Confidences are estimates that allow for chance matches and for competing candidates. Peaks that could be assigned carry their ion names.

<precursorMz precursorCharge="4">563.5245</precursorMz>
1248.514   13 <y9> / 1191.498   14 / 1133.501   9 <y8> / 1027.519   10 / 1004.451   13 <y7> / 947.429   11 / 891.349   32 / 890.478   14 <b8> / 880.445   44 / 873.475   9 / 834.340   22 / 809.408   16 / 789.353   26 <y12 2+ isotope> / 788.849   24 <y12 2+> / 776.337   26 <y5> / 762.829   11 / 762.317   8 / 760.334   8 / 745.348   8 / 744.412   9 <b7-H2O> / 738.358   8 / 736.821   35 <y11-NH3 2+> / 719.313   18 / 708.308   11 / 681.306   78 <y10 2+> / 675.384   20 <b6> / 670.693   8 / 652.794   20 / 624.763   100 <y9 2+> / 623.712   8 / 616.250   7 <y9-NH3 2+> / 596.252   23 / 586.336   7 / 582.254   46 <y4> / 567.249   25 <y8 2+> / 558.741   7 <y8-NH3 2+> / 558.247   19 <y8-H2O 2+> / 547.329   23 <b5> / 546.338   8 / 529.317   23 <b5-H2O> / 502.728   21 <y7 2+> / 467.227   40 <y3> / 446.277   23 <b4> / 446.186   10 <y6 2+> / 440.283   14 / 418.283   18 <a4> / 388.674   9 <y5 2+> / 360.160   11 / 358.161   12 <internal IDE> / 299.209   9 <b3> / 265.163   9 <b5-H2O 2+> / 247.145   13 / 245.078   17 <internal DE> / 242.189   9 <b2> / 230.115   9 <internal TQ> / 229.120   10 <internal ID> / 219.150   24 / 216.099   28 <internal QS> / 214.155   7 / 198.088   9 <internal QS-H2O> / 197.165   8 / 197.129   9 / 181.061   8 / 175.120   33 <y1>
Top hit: KLGFTQSQIDEIDH[Carbamidomethyl]DYER
Confidence: 65%
Other contenders: KLGFTQSQIDEID[Carbamidomethyl]HDYER [10%]; none of these [25%]
Localization is not certain.

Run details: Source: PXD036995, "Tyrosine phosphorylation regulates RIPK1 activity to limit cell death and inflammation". Source organism: Homo sapiens. The study asks how tyrosine phosphorylation of RIPK1 regulates TNF-induced cell death and inflammation. For the proteomics part, Flag-tagged human RIPK1 was overexpressed in HEK293T cells and immunoprecipitated to identify associated proteins, including candidate kinases, by LC-MS/MS of excised gel bands. Experimental condition: strain: HEK293T; material: cells; genotype: overexpression of Flag-tagged human RIPK1; treatment: anti-Flag pull-down of Flag-RIPK1; extract: anti-Flag immunoprecipitate, in-gel tryptic digest. The protease here was trypsin. Spectra from Orbitrap Fusion, fragmentation method HCD.